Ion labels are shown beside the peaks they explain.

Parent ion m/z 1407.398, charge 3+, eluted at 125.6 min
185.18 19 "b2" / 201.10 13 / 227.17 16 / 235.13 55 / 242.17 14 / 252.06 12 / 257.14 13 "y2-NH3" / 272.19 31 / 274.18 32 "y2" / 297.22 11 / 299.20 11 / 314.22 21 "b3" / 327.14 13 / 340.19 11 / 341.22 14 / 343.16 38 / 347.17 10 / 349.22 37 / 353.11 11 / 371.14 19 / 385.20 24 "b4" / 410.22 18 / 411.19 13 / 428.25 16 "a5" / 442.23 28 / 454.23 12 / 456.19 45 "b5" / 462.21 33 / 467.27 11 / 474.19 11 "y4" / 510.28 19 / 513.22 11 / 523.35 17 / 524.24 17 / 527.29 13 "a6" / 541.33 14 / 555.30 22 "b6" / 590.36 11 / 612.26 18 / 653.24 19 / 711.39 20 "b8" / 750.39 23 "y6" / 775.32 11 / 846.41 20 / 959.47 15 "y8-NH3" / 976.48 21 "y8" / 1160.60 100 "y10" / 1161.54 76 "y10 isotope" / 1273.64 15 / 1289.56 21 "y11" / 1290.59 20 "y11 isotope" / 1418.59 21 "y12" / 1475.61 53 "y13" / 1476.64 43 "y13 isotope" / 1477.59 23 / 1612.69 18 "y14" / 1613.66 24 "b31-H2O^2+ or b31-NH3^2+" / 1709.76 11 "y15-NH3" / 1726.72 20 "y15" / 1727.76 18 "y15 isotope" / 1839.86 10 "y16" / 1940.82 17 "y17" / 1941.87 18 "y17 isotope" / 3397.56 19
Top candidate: IAEAAVVGIPHNIKGQAIYAYVTLNHGEEPSPELYAEVR at M+1 (85%)
Mods: none | Bond coverage: 18 of 38 | Protein match: Acetyl-coenzyme A synthetase (acs, Q8X5T5) | Protein's organism: Escherichia coli | Neutral mass: 4219.172 Da (M+1 peak) | Order not shown by the fragments: I1-A2, V7-G8, I9-V22, P30-S31, P32-E33, L34-Y35, A36-E37, V38-R39

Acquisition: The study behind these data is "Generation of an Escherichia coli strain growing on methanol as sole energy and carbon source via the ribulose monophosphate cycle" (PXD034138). Species of origin: Escherichia coli. Experimental condition: material: cells. The enzyme used for digestion was trypsin. Instrument for these spectra: Orbitrap Fusion Lumos. MS2 resolution: low (0.5 m/z tolerance).